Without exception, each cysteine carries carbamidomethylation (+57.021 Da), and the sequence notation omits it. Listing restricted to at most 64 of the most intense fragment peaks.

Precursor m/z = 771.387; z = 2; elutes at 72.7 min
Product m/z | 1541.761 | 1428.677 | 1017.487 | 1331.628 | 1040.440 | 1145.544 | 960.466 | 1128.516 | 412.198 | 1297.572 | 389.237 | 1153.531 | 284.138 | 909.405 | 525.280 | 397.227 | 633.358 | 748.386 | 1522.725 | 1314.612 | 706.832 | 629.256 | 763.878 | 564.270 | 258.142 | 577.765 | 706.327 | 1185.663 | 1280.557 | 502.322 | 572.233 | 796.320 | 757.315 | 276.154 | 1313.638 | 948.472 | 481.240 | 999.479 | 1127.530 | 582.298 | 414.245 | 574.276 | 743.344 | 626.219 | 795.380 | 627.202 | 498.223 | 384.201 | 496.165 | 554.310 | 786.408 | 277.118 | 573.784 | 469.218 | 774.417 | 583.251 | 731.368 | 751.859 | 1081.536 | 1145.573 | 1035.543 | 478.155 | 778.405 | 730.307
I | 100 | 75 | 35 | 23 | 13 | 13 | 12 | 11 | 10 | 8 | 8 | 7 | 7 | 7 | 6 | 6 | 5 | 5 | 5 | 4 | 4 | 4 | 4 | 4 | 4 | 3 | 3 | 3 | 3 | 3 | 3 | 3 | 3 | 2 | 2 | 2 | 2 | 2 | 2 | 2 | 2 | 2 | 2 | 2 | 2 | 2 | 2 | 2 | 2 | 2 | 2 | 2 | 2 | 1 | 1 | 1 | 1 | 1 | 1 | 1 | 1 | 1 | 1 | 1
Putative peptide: IPWQGPDDMLLEK
How sure: confident
Close rivals: none close
Modified residues: none | Calculated monoisotopic mass: 1540.7596 Da | Source protein: Serotransferrin (TF, Q8JHD1) | Measured neutral mass: 1540.759 Da
Fragment ions: 276.154 = y2+ +EK; 389.237 = y3+ +L; 502.322 = y4+ +L; 633.358 = y5+ +M; 748.386 = y6+ +D; 960.466 = y8+ +PD; 1017.487 = y9+ +G; 1145.544 = y10+ +Q; 1331.628 = y11+ +W; 1428.677 = y12+ +P; 525.280 = b4+; 582.298 = b5+ +G; 909.405 = b8+ +PDD; 1040.440 = b9+ +M; 1153.531 = b10+ +L; 258.142 = y2-H2O+; 731.368 = y6-NH3+; 999.479 = y9-H2O+; 1127.530 = y10-H2O+; 1128.516 = y10-NH3+; 564.270 = y10-H2O++; 706.327 = y12-NH3++; 554.310 = a5+; 1541.761 = prec+; 284.138 = internal-PW; 412.198 = internal-PWQ; 469.218 = internal-PWQG; 572.233 = internal-PDDML; 706.832 = y12-NH3++ isotope

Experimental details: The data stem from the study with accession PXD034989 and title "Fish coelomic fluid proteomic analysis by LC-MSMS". The protease here was trypsin. Acquisition was done on timsTOF Pro.